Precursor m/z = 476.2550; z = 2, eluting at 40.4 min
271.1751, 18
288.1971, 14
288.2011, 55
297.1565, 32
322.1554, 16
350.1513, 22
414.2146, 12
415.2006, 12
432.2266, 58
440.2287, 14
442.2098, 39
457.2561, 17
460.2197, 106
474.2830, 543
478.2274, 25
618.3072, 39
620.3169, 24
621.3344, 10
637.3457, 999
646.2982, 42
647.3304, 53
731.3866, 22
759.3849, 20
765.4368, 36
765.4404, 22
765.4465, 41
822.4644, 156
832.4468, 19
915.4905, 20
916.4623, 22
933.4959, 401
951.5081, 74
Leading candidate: EGKYWLR
Reliability: 99%
Alternatives: -
Theoretical neutral mass: 950.4974 Da; Precursor error: -2.1 ppm; Share of listed intensity explained: 73%; Neutral mass: 950.495 Da; Termini: one end was not made by the enzyme
Fragment assignments:
m/z 288.2011: y2
m/z 474.2830: y3
m/z 637.3457: y4
m/z 765.4404: y5
m/z 822.4644: y6
m/z 478.2274: b4
m/z 271.1751: y2-NH3
m/z 457.2561: y3-NH3
m/z 620.3169: y4-NH3
m/z 297.1565: b3-H2O
m/z 460.2197: b4-H2O
m/z 646.2982: b5-H2O
m/z 759.3849: b6-H2O
m/z 951.5081: precursor
m/z 322.1554: YW-CO internal
m/z 350.1513: YW internal

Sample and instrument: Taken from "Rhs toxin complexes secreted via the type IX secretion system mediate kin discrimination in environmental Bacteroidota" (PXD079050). In terms of species, the sample is from Chryseobacterium nematophagum. The sample: material: culture supernatant (secreted proteins); genotype: wild type; time: overnight culture; extract: TCA precipitation. Proteins were subjected to digestion with trypsin. MS used: timsTOF HT.